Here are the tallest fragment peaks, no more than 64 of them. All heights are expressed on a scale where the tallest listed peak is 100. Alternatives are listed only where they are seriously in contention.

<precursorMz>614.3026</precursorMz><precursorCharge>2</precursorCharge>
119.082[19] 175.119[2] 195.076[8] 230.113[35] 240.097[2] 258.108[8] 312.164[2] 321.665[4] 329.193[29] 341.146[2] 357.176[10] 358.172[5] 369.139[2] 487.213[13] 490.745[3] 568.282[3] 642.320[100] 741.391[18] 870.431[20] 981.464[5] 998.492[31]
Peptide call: TQQEVPSEPGR
P(correct): 99%
PTMs: none; Error: +1.2 ppm; Intensity explained: 90%; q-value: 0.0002; Source protein: Integrin beta (ITGB4, A0A8C0M6I2); Location: 1216-1226; Species: Canis lupus; Neutral mass: 1226.591 Da; Order not fixed by the main ion series: T1-Q2, P6-E8, P9-G10
Labelled peaks:
mz,ion
642.320,y6
230.113,b2
998.492,y9
329.193,y3
870.431,y8
741.391,y7
487.213,b4
357.176,internal QEV
258.108,internal QE
981.464,y9-NH3
358.172,b3
321.665,y6(2+)
490.745,y9-H2O(2+)
341.146,b3-NH3
312.164,y3-NH3
240.097,internal QE-H2O
175.119,y1

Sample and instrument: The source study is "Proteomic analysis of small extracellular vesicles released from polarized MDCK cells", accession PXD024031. Organism of origin: Canis lupus familiaris. Sample conditions: strain: MDCK; material: small extracellular vesicles (100,000 g pellet) from conditioned medium; medium: culture medium without fetal bovine serum. The sample was digested using trypsin. Instrument for these spectra: Q Exactive.